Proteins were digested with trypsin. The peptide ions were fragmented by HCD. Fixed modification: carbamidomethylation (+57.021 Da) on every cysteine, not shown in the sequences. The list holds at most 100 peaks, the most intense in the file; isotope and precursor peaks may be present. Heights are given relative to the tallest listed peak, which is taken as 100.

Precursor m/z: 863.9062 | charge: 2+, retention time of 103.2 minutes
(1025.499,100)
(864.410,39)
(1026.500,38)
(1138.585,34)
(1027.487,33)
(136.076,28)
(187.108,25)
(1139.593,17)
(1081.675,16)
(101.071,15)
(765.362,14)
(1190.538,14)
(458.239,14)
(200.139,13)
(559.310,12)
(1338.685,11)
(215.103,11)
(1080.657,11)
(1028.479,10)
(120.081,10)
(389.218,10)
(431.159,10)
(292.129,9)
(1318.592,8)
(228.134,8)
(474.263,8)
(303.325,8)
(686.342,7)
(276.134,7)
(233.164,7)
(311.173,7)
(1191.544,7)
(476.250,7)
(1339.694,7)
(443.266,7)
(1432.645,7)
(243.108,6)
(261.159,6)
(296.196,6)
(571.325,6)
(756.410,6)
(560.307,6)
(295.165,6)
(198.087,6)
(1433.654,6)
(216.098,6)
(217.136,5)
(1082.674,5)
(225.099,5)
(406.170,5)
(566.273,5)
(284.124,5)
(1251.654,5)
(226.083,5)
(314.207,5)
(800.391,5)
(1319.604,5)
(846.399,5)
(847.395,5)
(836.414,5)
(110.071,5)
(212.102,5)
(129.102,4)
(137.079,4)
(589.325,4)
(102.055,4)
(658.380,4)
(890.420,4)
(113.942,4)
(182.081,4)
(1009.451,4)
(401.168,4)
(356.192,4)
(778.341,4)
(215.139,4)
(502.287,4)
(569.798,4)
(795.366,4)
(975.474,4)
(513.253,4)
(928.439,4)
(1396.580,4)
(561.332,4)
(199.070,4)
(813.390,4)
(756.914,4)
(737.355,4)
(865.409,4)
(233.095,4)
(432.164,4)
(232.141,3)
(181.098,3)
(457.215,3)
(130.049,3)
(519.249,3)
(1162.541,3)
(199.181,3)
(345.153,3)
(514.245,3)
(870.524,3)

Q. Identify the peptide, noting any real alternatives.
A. DVEGLNHVYYQNLY
Estimated confidence: confident

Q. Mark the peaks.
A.
1027.487	b9
136.076	Y immonium
187.108	a2
101.071	Q immonium
765.362	b7
1190.538	b10
215.103	b2
1318.592	b11
1191.544	b10 isotope
1432.645	b12
295.165	y2
1433.654	b12 isotope
406.170	int. YQN
1319.604	b11 isotope
846.399	b8-H2O
847.395	b8-H2O isotope
110.071	H immonium
137.079	Y immonium isotope
102.055	E immonium
182.081	y1
401.168	b4
356.192	int. QNL
737.355	a7
514.245	b5

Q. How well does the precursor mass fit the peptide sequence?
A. With a calculated m/z of 863.9072, the error comes to -1.2 ppm.